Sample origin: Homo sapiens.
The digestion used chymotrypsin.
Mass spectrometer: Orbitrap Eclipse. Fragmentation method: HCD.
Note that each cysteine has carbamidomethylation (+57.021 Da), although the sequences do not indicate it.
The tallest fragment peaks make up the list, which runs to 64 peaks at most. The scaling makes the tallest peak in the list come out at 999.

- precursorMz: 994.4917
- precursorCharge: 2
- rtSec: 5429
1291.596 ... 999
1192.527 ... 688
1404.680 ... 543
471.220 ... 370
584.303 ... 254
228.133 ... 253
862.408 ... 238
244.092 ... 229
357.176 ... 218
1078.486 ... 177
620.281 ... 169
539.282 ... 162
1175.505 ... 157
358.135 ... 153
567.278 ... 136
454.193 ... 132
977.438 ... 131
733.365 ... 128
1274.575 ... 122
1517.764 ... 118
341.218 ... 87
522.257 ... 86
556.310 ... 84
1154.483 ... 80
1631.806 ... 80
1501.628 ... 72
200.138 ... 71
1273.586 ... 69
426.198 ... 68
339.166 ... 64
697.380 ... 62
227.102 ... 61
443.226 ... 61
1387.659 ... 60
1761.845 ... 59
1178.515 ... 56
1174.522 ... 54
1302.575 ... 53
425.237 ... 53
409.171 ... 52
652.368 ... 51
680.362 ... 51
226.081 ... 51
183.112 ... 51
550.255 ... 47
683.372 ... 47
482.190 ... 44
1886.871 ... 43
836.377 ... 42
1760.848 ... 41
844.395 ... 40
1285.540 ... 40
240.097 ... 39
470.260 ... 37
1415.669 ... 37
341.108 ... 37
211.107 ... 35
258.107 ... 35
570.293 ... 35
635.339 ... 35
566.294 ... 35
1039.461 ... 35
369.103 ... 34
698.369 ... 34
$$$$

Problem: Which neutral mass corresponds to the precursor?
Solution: The calculation (m/z − 1.00728) × 2 returns 1986.969 Da.

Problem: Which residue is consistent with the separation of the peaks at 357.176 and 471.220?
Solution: A difference of 114.044 is observed; it matches asparagine (N), residue mass 114.043.

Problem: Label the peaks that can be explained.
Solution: 620.281 = y5, 733.365 = y6, 862.408 = y7, 977.438 = y8, 1078.486 = y9, 1192.527 = y10, 1291.596 = y11, 1404.680 = y12, 1517.764 = y13, 1631.806 = y14, 1760.848 = y15, 228.133 = b2, 357.176 = b3, 471.220 = b4, 584.303 = b5, 844.395 = y7-H2O, 1174.522 = y10-H2O, 1175.505 = y10-NH3, 1273.586 = y11-H2O, 1274.575 = y11-NH3, 1387.659 = y12-NH3, 211.107 = b2-NH3, 339.166 = b3-H2O, 454.193 = b4-NH3, 566.294 = b5-H2O, 567.278 = b5-NH3, 680.362 = b6-NH3, 200.138 = a2, 443.226 = a4, 556.310 = a5, 226.081 = internal-NE-H2O, 244.092 = internal-NE, 341.218 = internal-NLI, 358.135 = internal-NEN, 470.260 = internal-ENLI, 1761.845 = y15 isotope

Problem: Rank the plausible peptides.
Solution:
1) INENLIVNTDELGRDCL: 0.99

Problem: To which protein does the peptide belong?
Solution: T-complex protein 1 subunit alpha (TCP1, P17987), residues 132 to 148.

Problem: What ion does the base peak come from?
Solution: What appears at m/z 1291.596 is y11, namely the last 11 residues (VNTDELGRDCL), charge 1+.